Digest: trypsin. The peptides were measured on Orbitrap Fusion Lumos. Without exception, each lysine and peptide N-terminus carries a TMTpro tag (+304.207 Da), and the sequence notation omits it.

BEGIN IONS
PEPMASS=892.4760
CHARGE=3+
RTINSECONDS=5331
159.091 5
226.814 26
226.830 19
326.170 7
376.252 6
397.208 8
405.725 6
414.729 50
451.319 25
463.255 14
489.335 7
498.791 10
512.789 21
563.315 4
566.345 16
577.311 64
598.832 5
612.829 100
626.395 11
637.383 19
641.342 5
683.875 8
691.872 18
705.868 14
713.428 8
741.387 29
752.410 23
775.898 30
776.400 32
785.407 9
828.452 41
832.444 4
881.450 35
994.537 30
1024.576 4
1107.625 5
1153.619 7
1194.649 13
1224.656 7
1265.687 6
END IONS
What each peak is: y1 at 451.319, y2 at 566.345, y3 at 637.383, y4 at 752.410, y5 at 881.450, y6 at 994.537, y7 at 1107.625, y8 at 1194.649, y9 at 1265.687, b1 at 376.252, b2 at 489.335, b3 at 626.395, b4 at 713.428, b5 at 828.452, b5²⁺ at 414.729, b6²⁺ at 463.255, b7 at 1024.576, b7²⁺ at 512.789, b8 at 1153.619, b8²⁺ at 577.311, b9 at 1224.656, b9²⁺ at 612.829, b10²⁺ at 705.868, b11²⁺ at 741.387, b5-H2O²⁺ at 405.725, b12-H2O²⁺ at 775.898, b13-H2O²⁺ at 832.444, internal PVE at 326.170, internal PVEA at 397.208, Imm-W at 159.091, b12-H2O²⁺ isotope at 776.400
Putative peptide: ALHSDPVEAWASIIEDADK
Estimated probability: 99%
Other contenders: nothing close
Modifications: only the fixed ones | Chemical formula: C107[13C]14H189N25[15N]4O38 | Theoretical neutral mass: 2674.4099 Da | Precursor mass error: -1.4 ppm | Cleavages seen: 18 of 18 | Precursor neutral mass: 2674.406 Da | Residues the ladder does not order: none